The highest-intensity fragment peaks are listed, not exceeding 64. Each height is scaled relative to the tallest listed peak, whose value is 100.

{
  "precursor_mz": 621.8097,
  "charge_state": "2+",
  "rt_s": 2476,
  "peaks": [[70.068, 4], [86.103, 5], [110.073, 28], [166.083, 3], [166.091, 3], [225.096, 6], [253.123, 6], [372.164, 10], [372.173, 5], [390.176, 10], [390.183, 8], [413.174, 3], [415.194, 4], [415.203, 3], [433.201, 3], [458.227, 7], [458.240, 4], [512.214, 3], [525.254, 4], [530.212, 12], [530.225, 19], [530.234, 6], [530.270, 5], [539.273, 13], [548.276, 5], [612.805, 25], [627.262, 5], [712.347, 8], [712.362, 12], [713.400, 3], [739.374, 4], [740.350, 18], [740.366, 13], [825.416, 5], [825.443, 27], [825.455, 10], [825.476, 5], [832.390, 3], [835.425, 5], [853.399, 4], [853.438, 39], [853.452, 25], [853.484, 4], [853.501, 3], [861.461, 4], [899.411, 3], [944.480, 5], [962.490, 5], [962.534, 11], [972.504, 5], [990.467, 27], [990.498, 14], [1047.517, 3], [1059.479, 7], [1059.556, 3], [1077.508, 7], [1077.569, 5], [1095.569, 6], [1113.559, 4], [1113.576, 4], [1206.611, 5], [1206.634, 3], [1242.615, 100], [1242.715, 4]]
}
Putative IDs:
1. EERDPLLHSF (confidence 0.99)
Mods: none; Formula: C55H83N15O18; Calculated mass: 1241.6041 Da; Intensity explained: 60%; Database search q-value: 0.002; Source protein: Golgi-specific brefeldin A-resistance guanine nucleotide exchange factor 1 (GBF1, Q92538); Residues: 34-43; Order not shown by the fragments: E2-R3
Annotated peaks: imm(P) at 70.068, imm(H) at 110.073, y1 at 166.083, y2 at 253.123, y3-H2O at 372.164, y3 at 390.176, b3 at 415.194, b4-H2O at 512.214, b4 at 530.225, b9-H2O^2 at 530.270, b9^2 at 539.273, y9-H2O^2 at 548.276, parent-H2O^2 at 612.805, b5 at 627.262, a6 at 712.362, y6 at 713.400, b6 at 740.350, a7 at 825.443, b7-H2O at 835.425, b7 at 853.438, b8-H2O at 972.504, b8 at 990.498, y9-H2O at 1095.569, y9 at 1113.576, parent at 1242.615

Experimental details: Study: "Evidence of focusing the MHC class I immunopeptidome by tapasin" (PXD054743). Species: Homo sapiens. Conditions of this sample: strain: LCL 721.220; material: B-lymphoblast cell line; genotype: HLA-B*44:05 with tapasin; extract: MHC class I immunoaffinity purified peptides, acid eluted; fraction: 1. No enzymatic digestion preceded the measurement of these peptides. Which instrument? TripleTOF 5600.